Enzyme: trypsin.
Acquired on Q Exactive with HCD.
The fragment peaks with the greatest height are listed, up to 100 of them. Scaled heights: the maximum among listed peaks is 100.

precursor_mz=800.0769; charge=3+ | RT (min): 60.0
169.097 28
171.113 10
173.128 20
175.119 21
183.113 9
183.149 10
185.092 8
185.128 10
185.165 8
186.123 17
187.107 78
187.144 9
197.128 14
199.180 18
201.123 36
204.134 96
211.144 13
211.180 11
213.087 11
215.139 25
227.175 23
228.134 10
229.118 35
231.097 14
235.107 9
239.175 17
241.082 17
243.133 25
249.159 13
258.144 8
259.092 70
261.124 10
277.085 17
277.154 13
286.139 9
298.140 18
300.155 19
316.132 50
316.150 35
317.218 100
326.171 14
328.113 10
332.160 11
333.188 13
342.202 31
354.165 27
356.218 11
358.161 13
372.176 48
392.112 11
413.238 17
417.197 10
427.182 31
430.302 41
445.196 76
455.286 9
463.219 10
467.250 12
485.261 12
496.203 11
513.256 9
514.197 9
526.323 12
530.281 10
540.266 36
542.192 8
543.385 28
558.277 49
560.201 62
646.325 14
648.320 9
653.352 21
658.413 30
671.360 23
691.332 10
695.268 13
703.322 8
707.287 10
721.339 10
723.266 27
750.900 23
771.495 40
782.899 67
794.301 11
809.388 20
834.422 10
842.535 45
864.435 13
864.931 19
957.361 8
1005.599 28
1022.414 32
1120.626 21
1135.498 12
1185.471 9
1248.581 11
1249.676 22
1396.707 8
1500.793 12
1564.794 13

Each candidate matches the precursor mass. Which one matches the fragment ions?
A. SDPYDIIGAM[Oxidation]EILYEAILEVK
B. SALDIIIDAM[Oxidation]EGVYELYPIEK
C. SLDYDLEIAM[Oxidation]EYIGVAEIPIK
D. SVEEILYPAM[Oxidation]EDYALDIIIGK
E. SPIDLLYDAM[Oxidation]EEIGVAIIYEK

D; SVEEILYPAM[Oxidation]EDYALDIIIGK. Count of matched b and y ions: 0 for A, 0 for B, 2 for C, 20 for D and 2 for E.

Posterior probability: 99%
Matched peaks: {"b2-18": 169.097, "internal IG": 171.113, "internal AL": 185.128, "y2-18": 186.123, "b2": 187.107, "internal IL-28": 199.180, "internal VE-28": 201.123, "y2": 204.134, "internal EI-28": 215.139, "internal IL": 227.175, "internal VE": 229.118, "internal EE-28": 231.097, "internal YA": 235.107, "internal EE-18": 241.082, "internal EI": 243.133, "internal LY-28": 249.159, "internal EE": 259.092, "internal YP": 261.124, "internal M[Oxidation]E": 277.085, "internal LY": 277.154, "b3-18": 298.140, "internal ALD": 300.155, "internal PAM[Oxidation]": 316.132, "b3": 316.150, "y3": 317.218, "internal YPA": 332.160, "internal LDI": 342.202, "internal EEI-18": 354.165, "internal EIL": 356.218, "internal VEE": 358.161, "internal EEI": 372.176, "internal M[Oxidation]ED": 392.112, "internal ALDI": 413.238, "a4": 417.197, "b4-18": 427.182, "y4": 430.302, "b4": 445.196, "internal LDII": 455.286, "internal DYAL": 463.219, "internal EEIL": 485.261, "a5": 530.281, "b5-18": 540.266, "y5": 543.385, "b5": 558.277, "internal PAM[Oxidation]ED": 560.201, "b6-18": 653.352, "y6": 658.413, "b6": 671.360, "internal PAM[Oxidation]EDY": 723.266, "y14-64^2+": 750.900, "y7": 771.495, "y14^2+": 782.899, "b7": 834.422, "y8": 842.535, "y15^2+": 864.435, "y15^2+ iso1": 864.931, "y9": 1005.599, "y10": 1120.626, "y11": 1249.676, "y12": 1396.707, "y14-64": 1500.793, "y14": 1564.794}